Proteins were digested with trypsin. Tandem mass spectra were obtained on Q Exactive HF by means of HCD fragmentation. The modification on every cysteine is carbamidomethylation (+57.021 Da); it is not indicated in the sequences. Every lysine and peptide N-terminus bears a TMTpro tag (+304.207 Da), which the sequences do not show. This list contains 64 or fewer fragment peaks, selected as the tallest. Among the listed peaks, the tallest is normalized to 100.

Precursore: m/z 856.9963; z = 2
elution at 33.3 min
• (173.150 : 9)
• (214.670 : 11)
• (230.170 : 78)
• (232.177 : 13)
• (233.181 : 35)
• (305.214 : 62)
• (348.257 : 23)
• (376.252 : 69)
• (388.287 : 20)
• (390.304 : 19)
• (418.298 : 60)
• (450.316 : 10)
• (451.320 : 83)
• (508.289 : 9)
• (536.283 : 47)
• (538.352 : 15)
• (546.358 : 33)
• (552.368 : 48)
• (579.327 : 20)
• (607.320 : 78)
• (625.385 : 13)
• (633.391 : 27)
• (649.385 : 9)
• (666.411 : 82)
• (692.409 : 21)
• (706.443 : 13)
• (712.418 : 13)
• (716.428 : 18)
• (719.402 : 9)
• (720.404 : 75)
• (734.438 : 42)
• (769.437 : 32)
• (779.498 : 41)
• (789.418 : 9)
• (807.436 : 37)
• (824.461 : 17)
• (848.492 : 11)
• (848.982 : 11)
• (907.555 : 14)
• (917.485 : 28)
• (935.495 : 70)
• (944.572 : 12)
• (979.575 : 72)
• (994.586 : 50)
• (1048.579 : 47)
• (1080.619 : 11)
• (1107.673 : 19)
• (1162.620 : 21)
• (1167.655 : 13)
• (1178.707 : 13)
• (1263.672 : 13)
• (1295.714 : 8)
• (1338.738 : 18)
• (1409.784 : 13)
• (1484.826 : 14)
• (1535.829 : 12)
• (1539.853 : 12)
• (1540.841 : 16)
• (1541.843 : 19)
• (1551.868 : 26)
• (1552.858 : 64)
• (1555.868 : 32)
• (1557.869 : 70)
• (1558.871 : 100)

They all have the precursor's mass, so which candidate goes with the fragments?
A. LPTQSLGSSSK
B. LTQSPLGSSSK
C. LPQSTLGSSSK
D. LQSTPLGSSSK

The answer is D. b and y ions matched in the spectrum: 8 for A, 10 for B, 8 for C and 14 for D.

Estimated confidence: good, 90%
Identified fragments: 451.320: y1; 979.575: y7; 305.214: whole tag; 418.298: b1; 734.438: b4; 546.358: b2; 769.437: y5; 633.391: b3; 390.304: a1; 716.428: b4-H2O; 538.352: y2; 706.443: a4; 712.418: y4; 1167.655: y9; 625.385: y3; 944.572: b6; 848.492: prec-NH3^2; 1080.619: y8; 1295.714: y10